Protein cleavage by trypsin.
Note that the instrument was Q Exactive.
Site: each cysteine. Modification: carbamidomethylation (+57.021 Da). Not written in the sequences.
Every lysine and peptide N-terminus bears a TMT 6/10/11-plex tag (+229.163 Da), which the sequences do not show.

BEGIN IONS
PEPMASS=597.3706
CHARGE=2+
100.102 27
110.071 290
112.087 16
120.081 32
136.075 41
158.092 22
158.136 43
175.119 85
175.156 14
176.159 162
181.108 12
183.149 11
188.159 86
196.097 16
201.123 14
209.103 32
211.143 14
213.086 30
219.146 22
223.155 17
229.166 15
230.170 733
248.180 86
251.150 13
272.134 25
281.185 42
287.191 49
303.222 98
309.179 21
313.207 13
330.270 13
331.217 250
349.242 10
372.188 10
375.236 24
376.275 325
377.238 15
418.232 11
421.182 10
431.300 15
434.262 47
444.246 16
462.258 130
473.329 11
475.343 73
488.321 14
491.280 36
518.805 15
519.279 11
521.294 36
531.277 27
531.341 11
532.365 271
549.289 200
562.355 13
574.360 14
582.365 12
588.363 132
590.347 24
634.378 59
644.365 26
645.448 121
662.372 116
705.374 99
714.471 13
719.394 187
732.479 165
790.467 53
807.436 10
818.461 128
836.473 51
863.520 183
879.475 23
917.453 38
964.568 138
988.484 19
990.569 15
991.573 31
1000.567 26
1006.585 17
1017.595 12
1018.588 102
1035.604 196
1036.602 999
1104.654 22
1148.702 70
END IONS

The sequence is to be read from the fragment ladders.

At charge 2+, a precursor m/z of 597.3706 gives a neutral mass of 1192.727 Da.

y ladder from the C-terminus, baseline water + proton = 19.018:
y1 376.275: +357.257 = K(+229.16)
y2 475.343: +99.068 = V
y3 532.365: +57.022 = G
y4 645.448: +113.083 = L/I
y5 732.479: +87.031 = S
y6 863.520: +131.041 = M
Interval from the last y ion to the full peptide (MH+): 330.21 = T with the terminal +229.16

The b-ion series, read from the N-terminus, with a start of 1.007 (one proton):
b1 331.217: +330.210 = T with the terminal +229.16
b2 462.258: +131.041 = M
b3 549.289: +87.031 = S
b4 662.372: +113.083 = L/I
b5 719.394: +57.022 = G
b6 818.461: +99.067 = V
From the end of the b ladder to the whole peptide (MH+, less water): 357.26 = K(+229.16)

The matched peptide is TMSLGVK, calculated mass 1192.726 Da. These steps cannot tell L from I.

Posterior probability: 0.99
Interpreted peaks: tag ion at 230.170, y1 at 376.275, y3 at 532.365, b1 at 331.217, b3 at 549.289, b5 at 719.394, y6 at 863.520, y5 at 732.479, precursor-H2O 2+ at 588.363, b2 at 462.258, b6 at 818.461, y4 at 645.448, b4 at 662.372, a1 at 303.222, y2 at 475.343, a4 at 634.378, a6 at 790.467, a2 at 434.262, a3 at 521.294, b3-H2O at 531.277, b4-H2O at 644.365, b2-H2O at 444.246, y5-H2O at 714.471